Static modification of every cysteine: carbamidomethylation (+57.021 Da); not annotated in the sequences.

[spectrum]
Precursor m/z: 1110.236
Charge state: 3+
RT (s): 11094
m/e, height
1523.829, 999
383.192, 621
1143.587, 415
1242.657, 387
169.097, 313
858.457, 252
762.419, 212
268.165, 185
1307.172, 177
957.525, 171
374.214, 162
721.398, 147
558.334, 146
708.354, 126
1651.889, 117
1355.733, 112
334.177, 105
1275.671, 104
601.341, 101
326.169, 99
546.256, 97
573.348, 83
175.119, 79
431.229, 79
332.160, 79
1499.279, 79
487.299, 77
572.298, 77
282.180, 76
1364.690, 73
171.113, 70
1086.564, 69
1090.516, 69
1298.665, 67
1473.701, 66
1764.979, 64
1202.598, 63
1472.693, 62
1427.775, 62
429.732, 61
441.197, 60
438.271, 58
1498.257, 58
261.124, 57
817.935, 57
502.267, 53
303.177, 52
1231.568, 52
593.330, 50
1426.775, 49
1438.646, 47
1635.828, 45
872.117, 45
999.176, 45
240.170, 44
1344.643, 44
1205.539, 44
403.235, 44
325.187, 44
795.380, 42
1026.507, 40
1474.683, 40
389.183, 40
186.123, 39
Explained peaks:
1523.83: y14
383.19: internal-PAVD
1143.59: y10
1242.66: y11
169.10: internal-PA
858.46: y7
762.42: y14++
268.17: internal-PAV
1307.17: y24++
957.53: y8
374.21: y3
721.40: y6
558.33: y5
1651.89: y15
1355.73: y12
334.18: b3
326.17: internal-DPL
175.12: y1
431.23: b4
332.16: internal-YPA
487.30: y4
572.30: y10++
282.18: internal-PAI
1364.69: y25++
171.11: b2
1086.56: y9
1298.67: y24-NH3++
1764.98: y16
1427.78: y13 isotope
429.73: y7++
441.20: internal-DPLD
438.27: internal-PAIVG
1498.26: y28++
261.12: internal-YP
817.94: y15-NH3++
502.27: b5
303.18: y2
593.33: internal-PAVDPL
1426.78: y13
999.18: y28+++
403.24: a4
389.18: internal-M(+15.99)LQ
Top candidate: GIYPAVDPLDSTSTM(+15.99)LQPAIVGEVHYAIAQR
Reliability: 0.99
Molecular formula: C148H234N38O47S; Share of listed intensity explained: 82%; Backbone bonds with an ion: 22 of 30; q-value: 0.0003; Observed mass: 3327.686 Da; Order not shown by the fragments: G1-I2, P8-M15

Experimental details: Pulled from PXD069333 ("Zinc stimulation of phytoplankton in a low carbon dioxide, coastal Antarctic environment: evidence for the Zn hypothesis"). Shipboard incubation experiments with natural coastal Antarctic phytoplankton communities tested whether zinc, iron and vitamin B12 limit growth. Seawater was amended with iron, zinc, B12, combinations, or the iron chelator desferrioxamine B, and the biomass was analysed by metaproteomics to detect zinc and iron stress proteins. The peptides result from digestion with trypsin. Instrument = Orbitrap Fusion.